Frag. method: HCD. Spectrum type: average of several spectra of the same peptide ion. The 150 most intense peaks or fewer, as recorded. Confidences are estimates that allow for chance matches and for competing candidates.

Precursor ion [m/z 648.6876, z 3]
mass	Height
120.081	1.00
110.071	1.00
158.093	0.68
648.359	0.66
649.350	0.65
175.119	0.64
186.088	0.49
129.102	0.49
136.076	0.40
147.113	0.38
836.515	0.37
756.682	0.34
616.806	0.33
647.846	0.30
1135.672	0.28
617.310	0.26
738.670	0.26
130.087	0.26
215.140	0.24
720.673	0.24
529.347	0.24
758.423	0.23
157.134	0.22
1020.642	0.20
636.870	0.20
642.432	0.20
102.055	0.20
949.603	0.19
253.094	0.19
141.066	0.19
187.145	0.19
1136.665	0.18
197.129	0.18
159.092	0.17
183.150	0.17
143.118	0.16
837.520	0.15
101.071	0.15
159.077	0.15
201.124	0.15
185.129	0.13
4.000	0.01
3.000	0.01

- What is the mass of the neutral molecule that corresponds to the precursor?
  Take the m/z, subtract 1.00728, multiply what remains by 3, and you get 1943.041 Da.

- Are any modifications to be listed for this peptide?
  Modifications to report: none.

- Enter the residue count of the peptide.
  Its length is 17 residues.

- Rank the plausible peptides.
  #1 NAIELMHDAIGHILQLR - 99%

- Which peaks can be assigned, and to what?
    175.119 y1+
  529.347 y4+
  642.432 y5+
  836.515 y7+
  949.603 y8+
  1020.642 y9+
  1135.672 y10+
  636.870 y11++
  186.088 b2+
  158.093 a2+
  157.134 int AI-CO
  185.129 int AI
  253.094 int HD
  101.071 immonium Q
  102.055 immonium E
  110.071 immonium H
  837.520 y7+ M+1
  1136.665 y10+ M+1

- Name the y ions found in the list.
  y1, y4, y5, y7, y8, y9, y10 and y11.